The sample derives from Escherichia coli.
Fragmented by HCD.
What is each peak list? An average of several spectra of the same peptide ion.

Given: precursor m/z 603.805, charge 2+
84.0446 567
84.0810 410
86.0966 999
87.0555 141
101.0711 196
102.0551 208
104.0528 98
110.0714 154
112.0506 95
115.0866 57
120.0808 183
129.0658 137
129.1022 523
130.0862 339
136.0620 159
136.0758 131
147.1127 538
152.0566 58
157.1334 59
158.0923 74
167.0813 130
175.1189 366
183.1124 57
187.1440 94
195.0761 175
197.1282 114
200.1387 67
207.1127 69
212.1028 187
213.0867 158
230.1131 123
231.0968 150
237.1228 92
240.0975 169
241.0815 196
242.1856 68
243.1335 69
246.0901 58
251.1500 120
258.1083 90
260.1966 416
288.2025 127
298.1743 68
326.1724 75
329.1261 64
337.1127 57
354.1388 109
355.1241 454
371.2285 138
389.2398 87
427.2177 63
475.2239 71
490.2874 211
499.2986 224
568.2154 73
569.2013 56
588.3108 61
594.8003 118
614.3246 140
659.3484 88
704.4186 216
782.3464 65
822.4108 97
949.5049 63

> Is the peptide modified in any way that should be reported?
No modification to report.

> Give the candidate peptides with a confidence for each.
QENMTLTELK
Confidence in the match: almost certain

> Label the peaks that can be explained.
86.0966  L/I immonium
84.0446  E-H2O immonium
147.1127  y(1)
129.1022  y(1)-H2O
355.1241  b(3)-NH3
260.1966  y(2)
84.0810  K-NH3 immonium
130.0862  y(1)-NH3
704.4186  y(6)
490.2874  y(4)
102.0551  E immonium
101.0711  a(1)
241.0815  b(2)-NH3
240.0975  b(2)-H2O
213.0867  int. TE-H2O
231.0968  int. TE
87.0555  N immonium
371.2285  y(3)-H2O
230.1131  a(2)
594.8003  prec-H2O^2+
354.1388  b(3)-H2O
104.0528  M immonium
258.1083  b(2)
389.2398  y(3)
243.1335  int. EL
242.1856  y(2)-H2O
949.5049  y(8)
246.0901  int. NM

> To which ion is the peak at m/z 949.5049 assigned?
At m/z 949.5049: y(8), corresponding to the last 8 residues (NMTLTELK), charge 1+.

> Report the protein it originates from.
N(4)-acetylcytidine amidohydrolase (yqfB, P67603), residues 73 to 82.